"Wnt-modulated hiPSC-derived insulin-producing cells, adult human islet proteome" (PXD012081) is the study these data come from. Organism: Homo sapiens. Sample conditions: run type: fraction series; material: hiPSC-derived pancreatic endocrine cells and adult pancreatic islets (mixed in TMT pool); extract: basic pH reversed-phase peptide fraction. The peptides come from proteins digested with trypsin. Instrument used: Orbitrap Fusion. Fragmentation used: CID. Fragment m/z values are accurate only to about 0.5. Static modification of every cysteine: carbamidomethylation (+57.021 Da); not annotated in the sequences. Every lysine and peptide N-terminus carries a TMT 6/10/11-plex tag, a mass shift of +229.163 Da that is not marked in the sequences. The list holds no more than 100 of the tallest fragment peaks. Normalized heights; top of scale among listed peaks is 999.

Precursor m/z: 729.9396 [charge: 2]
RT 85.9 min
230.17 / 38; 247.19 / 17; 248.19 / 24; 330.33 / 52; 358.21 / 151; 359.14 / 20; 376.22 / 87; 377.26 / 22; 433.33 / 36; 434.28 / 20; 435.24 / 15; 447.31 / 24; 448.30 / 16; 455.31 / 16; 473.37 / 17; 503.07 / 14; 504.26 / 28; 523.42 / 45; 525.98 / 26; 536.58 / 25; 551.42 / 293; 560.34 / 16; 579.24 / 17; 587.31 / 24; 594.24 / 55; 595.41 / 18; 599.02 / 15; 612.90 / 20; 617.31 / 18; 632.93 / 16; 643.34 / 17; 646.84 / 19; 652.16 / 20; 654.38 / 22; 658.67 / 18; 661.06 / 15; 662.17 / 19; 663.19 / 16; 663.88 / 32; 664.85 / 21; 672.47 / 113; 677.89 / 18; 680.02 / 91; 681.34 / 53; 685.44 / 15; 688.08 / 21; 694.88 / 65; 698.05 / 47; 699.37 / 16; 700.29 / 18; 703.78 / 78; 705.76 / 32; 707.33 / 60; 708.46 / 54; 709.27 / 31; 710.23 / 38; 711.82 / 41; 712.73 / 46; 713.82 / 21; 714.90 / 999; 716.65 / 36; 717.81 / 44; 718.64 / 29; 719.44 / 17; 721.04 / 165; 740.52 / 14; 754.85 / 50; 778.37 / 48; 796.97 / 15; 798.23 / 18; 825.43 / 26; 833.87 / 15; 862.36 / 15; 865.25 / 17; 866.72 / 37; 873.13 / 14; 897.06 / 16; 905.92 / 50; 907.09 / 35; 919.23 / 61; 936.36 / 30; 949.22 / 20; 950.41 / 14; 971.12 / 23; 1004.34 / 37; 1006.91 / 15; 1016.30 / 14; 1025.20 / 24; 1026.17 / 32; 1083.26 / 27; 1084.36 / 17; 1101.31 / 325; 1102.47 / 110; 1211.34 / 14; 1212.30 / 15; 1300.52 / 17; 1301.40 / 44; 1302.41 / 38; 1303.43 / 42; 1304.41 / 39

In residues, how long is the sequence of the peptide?
The peptide is 9 residues long.

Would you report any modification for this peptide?
Nope.

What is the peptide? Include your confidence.
QPPEALAFK
How sure: 99%

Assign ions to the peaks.
358.21: b1, 376.22: y1, 377.26: y1 13C, 523.42: y2, 551.42: y8^2, 594.24: y3, 595.41: y3 13C, 681.34: b4, 707.33: y4, 721.04: precursor-18^2, 778.37: y5, 936.36: b7, 1101.31: y8, 1102.47: y8 13C

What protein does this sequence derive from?
Left-right determination factor 1 (LEFTY1, O75610), residues 299 to 307.

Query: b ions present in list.
b1, b4 and b7.